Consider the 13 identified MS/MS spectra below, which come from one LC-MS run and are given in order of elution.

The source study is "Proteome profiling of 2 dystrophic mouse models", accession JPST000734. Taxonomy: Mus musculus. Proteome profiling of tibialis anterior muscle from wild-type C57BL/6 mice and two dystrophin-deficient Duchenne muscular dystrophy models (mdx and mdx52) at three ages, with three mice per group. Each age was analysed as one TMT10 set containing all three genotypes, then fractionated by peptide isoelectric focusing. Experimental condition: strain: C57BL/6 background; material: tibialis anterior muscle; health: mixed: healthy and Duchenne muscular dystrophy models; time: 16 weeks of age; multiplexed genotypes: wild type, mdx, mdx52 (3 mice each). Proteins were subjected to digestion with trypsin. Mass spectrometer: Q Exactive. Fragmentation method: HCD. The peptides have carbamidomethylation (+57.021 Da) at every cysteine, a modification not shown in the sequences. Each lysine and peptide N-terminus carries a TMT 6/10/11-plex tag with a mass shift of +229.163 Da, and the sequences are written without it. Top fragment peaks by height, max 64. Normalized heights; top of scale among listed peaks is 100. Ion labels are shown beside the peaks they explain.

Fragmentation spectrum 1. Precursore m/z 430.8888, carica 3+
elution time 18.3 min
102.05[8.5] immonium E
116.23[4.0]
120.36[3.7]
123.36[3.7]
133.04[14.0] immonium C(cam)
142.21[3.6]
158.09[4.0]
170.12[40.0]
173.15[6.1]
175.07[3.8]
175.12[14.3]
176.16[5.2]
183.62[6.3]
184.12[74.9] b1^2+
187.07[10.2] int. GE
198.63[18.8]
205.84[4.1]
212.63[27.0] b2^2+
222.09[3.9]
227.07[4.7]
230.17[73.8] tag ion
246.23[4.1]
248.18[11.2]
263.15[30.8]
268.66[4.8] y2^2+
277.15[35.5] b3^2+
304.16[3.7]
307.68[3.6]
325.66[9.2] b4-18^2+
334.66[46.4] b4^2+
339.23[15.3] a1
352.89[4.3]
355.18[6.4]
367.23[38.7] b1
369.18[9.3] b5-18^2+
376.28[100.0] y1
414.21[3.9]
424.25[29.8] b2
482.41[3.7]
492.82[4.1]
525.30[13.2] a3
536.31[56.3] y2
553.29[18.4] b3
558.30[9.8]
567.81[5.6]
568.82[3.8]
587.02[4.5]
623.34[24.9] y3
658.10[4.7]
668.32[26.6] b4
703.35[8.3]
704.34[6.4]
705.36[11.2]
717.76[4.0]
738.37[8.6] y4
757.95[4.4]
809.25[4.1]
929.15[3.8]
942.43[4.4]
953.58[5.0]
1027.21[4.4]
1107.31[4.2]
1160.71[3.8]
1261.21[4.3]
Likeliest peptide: HGEDSCK, 99%
Cleavages seen: 6 of 6
Source protein: Titin (Ttn, A2ASS6)

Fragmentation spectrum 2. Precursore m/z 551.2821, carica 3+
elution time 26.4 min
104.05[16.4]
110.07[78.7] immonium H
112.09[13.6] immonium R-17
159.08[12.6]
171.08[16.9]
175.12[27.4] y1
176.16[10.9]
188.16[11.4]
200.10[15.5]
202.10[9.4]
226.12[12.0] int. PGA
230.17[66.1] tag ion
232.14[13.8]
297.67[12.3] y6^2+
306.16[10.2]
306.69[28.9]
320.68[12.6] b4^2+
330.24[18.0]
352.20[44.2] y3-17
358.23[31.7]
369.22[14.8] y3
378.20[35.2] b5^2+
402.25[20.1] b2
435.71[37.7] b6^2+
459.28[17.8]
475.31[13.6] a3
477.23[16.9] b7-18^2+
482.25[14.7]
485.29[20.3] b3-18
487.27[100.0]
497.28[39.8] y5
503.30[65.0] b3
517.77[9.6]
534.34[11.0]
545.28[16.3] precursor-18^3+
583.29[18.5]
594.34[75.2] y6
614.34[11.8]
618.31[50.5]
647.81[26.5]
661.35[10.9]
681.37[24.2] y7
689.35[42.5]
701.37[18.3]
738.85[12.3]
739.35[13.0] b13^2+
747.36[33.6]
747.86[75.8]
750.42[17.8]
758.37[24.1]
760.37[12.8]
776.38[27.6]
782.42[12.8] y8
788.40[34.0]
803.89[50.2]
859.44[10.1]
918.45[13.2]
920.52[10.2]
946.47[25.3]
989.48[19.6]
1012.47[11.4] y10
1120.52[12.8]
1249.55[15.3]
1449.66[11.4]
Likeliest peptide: TATHDDTSPGAPPR, 99%
Cleavages seen: 10 of 13
Source protein: Tenascin XB (Tnxb, A0A5F8MPH8)

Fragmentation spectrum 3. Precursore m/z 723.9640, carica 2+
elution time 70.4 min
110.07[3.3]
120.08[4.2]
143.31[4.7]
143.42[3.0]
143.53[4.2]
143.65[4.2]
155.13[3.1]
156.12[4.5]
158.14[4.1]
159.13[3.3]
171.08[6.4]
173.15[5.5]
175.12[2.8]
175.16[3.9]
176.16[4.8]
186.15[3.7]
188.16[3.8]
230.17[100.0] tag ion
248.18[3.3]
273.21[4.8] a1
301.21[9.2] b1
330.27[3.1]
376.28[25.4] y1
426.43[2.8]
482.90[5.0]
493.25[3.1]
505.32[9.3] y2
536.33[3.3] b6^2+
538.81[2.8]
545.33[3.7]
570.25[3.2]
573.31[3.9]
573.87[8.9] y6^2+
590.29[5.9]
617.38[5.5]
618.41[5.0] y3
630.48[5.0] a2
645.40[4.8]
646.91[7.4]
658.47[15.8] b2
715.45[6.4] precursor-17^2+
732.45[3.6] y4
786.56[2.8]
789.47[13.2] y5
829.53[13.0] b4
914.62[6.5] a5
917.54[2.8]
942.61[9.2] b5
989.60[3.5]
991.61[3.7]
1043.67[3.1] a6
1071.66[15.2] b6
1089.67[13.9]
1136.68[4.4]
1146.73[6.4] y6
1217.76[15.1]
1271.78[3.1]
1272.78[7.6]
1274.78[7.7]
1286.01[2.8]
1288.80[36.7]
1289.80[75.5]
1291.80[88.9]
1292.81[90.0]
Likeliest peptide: AKGNLEK, 99%
Cleavages seen: 6 of 6

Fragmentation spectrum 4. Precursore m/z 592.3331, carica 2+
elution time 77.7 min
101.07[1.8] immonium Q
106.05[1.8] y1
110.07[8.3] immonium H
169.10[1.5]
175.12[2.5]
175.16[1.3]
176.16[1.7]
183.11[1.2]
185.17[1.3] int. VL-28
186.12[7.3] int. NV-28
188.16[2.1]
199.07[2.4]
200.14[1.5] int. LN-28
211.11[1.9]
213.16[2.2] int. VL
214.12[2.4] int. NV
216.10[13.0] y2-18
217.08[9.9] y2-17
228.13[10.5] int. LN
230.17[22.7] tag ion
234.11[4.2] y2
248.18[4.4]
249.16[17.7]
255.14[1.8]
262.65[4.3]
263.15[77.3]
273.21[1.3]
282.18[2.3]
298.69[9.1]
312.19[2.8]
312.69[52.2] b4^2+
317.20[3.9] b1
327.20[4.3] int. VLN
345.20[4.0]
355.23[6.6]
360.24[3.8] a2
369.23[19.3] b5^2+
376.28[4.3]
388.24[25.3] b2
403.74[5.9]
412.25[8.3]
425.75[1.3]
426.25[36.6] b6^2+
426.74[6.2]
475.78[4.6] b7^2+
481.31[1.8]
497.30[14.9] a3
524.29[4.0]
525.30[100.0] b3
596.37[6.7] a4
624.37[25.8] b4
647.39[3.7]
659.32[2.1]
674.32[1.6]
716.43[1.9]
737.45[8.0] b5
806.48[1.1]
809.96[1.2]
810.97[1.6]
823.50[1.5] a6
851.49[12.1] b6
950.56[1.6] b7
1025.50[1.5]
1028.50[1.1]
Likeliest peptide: SAHVLNVQS, 99%
Cleavages seen: 8 of 8
Source protein: Isoform 2 of PDZ and LIM domain protein 7 (Pdlim7, Q3TJD7-2)

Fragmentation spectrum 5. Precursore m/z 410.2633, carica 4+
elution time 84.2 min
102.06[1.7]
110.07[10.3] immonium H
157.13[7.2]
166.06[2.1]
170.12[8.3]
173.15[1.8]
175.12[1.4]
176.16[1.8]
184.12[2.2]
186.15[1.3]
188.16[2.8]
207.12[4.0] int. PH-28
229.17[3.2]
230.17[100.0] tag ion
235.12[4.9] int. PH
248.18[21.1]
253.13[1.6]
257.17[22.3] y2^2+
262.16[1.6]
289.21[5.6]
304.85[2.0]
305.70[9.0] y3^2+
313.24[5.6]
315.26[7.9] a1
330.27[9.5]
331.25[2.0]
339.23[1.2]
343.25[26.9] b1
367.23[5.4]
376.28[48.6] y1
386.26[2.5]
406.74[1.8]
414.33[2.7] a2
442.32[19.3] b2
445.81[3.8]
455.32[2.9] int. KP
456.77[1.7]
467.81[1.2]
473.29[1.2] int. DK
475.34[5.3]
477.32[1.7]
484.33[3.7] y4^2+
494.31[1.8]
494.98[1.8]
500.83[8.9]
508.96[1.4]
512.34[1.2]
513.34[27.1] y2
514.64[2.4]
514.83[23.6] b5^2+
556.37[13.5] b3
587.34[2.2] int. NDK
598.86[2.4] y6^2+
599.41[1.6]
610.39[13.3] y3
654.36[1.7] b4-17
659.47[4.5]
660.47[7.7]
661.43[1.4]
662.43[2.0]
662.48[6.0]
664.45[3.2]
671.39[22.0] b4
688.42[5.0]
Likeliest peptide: LVNDKPHK, 99%
Cleavages seen: 7 of 7
Source protein: SH3 and cysteine-rich domain-containing protein 3 (Stac3, Q8BZ71)

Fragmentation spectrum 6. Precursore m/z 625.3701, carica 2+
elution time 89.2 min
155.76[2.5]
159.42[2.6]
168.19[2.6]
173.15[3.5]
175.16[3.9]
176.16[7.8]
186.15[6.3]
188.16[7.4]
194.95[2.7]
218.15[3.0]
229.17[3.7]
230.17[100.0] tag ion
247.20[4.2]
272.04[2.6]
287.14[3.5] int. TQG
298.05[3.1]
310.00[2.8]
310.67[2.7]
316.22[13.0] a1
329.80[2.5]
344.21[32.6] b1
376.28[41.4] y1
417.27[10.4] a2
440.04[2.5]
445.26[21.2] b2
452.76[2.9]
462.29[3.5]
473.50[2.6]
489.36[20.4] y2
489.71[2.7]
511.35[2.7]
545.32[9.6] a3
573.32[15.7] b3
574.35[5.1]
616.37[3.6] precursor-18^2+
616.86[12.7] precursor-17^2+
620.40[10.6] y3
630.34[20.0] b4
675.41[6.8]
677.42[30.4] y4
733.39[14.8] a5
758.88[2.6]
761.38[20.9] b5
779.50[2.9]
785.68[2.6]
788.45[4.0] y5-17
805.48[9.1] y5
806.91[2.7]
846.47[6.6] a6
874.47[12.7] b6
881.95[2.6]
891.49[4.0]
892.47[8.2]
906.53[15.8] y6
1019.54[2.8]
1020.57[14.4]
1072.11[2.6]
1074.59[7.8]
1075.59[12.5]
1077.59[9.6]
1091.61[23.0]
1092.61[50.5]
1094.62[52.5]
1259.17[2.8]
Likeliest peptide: NTQGMLK, 99%
Cleavages seen: 6 of 6
Source protein: Myosin-4 (Myh4, Q5SX39)

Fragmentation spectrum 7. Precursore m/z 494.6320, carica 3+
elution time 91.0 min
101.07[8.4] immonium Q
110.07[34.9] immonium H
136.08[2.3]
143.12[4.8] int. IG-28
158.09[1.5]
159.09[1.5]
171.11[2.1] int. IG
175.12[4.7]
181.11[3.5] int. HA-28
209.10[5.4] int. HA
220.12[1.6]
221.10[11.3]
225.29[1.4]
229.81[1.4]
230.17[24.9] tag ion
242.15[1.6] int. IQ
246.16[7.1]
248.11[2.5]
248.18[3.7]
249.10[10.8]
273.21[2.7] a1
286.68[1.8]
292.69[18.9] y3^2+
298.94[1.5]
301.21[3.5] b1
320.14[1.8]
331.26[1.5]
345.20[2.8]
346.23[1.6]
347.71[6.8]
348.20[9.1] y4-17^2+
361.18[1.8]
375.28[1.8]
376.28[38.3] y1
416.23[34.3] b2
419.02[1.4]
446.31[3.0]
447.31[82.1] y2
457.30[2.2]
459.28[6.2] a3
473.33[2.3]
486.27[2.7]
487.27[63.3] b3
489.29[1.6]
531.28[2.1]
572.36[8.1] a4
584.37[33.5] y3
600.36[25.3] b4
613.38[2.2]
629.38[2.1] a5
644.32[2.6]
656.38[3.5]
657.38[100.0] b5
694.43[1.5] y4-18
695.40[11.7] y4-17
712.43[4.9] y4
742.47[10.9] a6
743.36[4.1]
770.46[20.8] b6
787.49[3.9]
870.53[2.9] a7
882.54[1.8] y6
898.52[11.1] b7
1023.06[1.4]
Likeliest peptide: ADAIGIQHAK, 99%
Cleavages seen: 9 of 9
Source protein: Nebulin (Neb, A0A571BF58)

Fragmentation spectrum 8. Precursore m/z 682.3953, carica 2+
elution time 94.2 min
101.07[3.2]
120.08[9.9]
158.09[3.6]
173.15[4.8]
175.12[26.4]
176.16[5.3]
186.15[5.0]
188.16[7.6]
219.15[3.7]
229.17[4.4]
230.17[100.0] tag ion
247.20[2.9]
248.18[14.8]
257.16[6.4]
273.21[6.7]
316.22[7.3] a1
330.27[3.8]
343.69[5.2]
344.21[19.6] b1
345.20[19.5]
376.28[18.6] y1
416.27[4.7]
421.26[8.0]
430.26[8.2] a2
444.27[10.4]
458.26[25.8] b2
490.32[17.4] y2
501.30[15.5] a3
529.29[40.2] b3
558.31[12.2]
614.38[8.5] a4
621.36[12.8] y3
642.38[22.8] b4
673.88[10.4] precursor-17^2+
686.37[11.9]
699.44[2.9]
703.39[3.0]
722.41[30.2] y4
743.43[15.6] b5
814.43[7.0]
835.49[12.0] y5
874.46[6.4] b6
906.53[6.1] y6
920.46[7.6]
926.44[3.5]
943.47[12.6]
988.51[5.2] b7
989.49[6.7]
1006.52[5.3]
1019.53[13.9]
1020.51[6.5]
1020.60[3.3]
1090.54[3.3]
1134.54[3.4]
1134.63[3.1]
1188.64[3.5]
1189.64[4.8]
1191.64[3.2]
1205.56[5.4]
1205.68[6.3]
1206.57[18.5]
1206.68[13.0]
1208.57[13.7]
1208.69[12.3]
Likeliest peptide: NNAITMNK, 99%
Cleavages seen: 7 of 7
Source protein: Nebulin (Neb, A0A571BF58)

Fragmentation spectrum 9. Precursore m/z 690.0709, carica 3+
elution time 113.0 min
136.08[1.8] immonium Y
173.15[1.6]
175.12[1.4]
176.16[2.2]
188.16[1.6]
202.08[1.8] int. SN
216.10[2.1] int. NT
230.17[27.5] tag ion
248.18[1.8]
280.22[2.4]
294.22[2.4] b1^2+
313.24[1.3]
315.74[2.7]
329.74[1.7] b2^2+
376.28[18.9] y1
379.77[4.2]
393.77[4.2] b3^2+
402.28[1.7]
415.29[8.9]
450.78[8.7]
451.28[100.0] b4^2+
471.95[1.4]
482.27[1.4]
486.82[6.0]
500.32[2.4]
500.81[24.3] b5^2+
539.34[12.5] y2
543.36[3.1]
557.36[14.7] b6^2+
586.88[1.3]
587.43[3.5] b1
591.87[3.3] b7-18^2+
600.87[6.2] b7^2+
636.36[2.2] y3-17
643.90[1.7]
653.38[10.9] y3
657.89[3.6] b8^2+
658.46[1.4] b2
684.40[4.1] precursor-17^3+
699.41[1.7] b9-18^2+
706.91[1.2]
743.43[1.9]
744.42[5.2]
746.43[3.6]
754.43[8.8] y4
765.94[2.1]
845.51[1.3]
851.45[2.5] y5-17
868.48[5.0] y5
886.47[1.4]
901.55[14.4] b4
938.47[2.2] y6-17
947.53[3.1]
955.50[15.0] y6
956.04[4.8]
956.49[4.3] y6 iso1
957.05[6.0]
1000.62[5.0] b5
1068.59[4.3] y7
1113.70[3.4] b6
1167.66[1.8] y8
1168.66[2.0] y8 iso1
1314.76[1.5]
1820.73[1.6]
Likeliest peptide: KAQDVISNTNYK, 99%
Cleavages seen: 11 of 11
Source protein: Nebulin (Neb, A0A571BF58)

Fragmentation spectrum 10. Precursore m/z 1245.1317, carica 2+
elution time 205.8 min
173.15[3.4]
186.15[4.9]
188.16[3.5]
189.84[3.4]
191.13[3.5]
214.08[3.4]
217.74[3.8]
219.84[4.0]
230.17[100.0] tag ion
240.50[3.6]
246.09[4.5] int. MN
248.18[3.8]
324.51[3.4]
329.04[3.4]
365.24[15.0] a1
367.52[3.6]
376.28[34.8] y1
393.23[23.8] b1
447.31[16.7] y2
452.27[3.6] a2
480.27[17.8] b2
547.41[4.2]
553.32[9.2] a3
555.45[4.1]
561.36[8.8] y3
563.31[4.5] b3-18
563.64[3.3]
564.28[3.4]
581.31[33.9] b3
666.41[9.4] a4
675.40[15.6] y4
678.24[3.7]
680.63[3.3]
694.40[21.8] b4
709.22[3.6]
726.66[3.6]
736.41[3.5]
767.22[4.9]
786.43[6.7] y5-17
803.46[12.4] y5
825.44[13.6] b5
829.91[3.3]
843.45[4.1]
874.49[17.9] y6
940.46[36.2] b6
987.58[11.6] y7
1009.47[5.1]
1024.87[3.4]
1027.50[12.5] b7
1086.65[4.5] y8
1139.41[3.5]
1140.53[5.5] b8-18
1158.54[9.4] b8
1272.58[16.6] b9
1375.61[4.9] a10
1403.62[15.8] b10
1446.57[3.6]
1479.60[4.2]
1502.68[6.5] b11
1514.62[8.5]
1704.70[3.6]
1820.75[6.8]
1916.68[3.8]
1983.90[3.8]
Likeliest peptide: YSTLMDSMNMVLAQNNAK, 99%
Cleavages seen: 17 of 17
Source protein: Nebulin (Neb, A0A571BF58)

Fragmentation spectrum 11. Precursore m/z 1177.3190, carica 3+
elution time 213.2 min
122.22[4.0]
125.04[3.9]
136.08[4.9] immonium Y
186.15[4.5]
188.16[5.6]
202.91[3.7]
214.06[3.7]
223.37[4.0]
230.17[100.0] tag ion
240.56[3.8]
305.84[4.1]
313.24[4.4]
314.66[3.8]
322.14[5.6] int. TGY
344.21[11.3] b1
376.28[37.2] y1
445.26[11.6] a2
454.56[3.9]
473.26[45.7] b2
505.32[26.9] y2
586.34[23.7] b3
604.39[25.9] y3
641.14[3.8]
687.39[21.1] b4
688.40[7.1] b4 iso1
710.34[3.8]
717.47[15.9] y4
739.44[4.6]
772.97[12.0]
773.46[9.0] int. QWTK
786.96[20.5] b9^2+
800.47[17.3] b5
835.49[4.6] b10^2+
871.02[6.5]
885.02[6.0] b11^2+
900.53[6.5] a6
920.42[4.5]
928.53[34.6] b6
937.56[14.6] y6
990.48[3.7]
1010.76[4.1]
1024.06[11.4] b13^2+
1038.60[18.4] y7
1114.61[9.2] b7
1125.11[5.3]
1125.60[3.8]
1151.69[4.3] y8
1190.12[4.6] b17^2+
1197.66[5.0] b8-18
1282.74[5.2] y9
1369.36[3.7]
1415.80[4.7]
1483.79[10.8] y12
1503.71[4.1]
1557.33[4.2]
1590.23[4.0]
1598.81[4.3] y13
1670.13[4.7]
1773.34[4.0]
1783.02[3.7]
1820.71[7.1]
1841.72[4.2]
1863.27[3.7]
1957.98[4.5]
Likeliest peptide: NEITLQWTKPVYDGGSMITGYIVEK, 90%
Cleavages seen: 20 of 24
Source protein: Titin (Ttn, A2ASS6)

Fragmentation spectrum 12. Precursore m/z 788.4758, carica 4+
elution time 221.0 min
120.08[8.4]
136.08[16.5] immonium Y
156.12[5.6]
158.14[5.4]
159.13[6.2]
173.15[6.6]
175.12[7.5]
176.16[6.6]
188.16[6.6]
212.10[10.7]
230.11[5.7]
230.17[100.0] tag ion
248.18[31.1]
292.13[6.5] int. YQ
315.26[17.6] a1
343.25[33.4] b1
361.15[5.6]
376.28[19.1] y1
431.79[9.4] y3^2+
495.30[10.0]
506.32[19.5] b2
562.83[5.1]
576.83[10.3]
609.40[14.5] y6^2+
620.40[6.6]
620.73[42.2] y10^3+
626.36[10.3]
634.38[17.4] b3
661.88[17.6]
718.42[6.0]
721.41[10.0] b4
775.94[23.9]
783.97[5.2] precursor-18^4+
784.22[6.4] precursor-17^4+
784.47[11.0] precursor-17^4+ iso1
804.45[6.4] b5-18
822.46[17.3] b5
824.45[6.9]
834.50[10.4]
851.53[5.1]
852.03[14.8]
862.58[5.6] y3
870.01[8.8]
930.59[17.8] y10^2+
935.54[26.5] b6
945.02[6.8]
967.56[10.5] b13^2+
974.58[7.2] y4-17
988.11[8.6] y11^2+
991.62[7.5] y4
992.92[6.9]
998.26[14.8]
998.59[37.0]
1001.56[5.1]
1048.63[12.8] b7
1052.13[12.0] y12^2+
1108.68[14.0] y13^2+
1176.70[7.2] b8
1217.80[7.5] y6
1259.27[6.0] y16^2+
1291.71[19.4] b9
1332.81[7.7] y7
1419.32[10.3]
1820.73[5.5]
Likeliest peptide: LYQSTLLQDGLKDLLEEKK, 99%
Cleavages seen: 14 of 18
Source protein: Kelch-like protein 41 (Klhl41, A2AUC9)

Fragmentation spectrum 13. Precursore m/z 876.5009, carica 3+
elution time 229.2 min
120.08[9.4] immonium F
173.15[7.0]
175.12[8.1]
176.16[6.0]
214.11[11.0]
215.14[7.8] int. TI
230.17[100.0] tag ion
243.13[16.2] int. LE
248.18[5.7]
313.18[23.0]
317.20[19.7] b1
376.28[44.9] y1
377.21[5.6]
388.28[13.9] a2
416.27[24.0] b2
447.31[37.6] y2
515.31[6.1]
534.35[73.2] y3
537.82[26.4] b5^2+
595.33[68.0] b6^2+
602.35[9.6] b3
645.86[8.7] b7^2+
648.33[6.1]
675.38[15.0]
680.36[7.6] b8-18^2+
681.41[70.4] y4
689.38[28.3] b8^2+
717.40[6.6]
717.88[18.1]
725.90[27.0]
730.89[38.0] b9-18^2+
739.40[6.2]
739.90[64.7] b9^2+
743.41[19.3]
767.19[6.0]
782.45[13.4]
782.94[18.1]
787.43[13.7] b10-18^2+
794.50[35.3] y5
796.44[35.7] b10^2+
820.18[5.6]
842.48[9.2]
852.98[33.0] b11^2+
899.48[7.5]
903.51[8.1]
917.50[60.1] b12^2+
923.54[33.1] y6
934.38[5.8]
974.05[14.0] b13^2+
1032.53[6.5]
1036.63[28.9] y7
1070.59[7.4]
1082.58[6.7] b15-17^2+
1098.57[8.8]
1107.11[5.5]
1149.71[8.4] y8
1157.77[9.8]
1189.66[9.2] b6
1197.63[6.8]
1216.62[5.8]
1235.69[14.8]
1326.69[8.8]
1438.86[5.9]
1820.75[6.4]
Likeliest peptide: SVWKDDTSTILELFSAK, 99%
Cleavages seen: 15 of 16
Source protein: Titin (Ttn, A2ASS6)